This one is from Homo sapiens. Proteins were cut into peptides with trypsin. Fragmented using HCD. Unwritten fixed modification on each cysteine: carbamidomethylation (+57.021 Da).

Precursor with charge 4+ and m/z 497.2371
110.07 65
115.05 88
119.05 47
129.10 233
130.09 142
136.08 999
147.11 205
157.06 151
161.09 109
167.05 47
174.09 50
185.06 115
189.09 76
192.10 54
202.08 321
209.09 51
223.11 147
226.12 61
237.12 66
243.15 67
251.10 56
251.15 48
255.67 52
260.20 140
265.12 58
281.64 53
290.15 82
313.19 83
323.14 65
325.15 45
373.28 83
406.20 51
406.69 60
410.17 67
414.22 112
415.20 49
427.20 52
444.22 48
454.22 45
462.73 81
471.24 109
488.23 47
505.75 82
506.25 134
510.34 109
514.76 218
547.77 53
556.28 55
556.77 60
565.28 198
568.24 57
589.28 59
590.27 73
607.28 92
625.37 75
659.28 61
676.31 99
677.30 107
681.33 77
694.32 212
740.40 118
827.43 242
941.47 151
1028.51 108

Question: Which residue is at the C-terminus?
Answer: Lysine (K)

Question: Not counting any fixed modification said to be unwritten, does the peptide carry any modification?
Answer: Negative.

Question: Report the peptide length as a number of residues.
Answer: 17 residues in total.

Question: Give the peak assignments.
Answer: Imm-H 110.07 | y1-18 129.10 | y1-17 130.09 | Imm-Y 136.08 | y1 147.11 | internal TS-28 161.09 | a2 174.09 | b2-17 185.06 | internal TS 189.09 | b2 202.08 | internal YS-28 223.11 | internal YT-28 237.12 | internal NK 243.15 | internal YS 251.10 | internal HL 251.15 | y4^2 255.67 | y2 260.20 | internal YT 265.12 | y5^2 313.19 | y3 373.28 | y7^2 414.22 | b4-17 427.20 | b4 444.22 | y8^2 471.24 | y9-18^2 505.75 | y9-17^2 506.25 | y4 510.34 | y9^2 514.76 | y10-18^2 556.28 | y10-17^2 556.77 | y10^2 565.28 | b5-18 589.28 | b5-17 590.27 | b5 607.28 | y5 625.37 | b6-18 676.31 | b6-17 677.30 | y12-18^2 681.33 | b6 694.32 | y6 740.40 | y7 827.43 | y8 941.47 | y9 1028.51

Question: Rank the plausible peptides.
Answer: SNNKYSYTSNSDDHLLK (99%)

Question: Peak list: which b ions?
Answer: b2, b4, b5 and b6.

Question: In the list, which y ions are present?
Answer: y1, y2, y3, y4, y5, y6, y7, y8, y9 and y10.